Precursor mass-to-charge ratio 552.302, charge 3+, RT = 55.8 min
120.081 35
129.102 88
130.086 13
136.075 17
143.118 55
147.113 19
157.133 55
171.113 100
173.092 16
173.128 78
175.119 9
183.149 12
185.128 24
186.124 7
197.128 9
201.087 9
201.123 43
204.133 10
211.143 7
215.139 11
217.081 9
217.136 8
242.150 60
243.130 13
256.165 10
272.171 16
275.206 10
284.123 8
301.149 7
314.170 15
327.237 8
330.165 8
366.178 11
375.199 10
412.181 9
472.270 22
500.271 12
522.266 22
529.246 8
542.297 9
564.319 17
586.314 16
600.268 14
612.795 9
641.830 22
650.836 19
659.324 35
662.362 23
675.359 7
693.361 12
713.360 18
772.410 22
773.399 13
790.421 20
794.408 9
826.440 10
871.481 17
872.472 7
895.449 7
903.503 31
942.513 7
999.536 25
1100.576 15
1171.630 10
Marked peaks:
mz,ion
147.11,y1
204.13,y2
375.20,y4
522.27,y5
659.32,y6
330.17,y6++
772.41,y7
871.48,y8
942.51,y9
999.54,y10
500.27,y10++
1100.58,y11
1171.63,y12
586.31,y12++
650.84,y13++
171.11,b2
242.15,b3
129.10,y1-H2O
130.09,y1-NH3
186.12,y2-H2O
301.15,y3-NH3
641.83,y13-H2O++
143.12,a2
157.13,internal AI-CO
173.09,internal AT
185.13,internal AI
201.09,internal EA
256.17,internal AAI
314.17,internal AIE
120.08,imm(F)
Match: VAAIEATGAVIHFGNGK (firm)
Monoisotopic mass: 1653.8839 Da | Cleavages seen: 14 of 16 | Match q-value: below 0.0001 | Protein match: Dynein axonemal assembly factor 5 (DNAAF5, Q86Y56) | Protein positions: 225-241 | Protein's organism: Homo sapiens | Precursor neutral mass: 1653.884 Da

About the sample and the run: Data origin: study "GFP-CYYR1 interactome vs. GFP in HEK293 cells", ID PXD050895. Sample from Homo sapiens. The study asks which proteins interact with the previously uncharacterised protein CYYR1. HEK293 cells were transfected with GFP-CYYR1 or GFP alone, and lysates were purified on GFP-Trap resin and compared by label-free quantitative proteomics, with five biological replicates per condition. Conditions of this sample: strain: HEK293; material: cell lysate; extract: GFP-Trap affinity pull-down. Protease for the digest: trypsin. These are HCD spectra acquired on Q Exactive HF-X.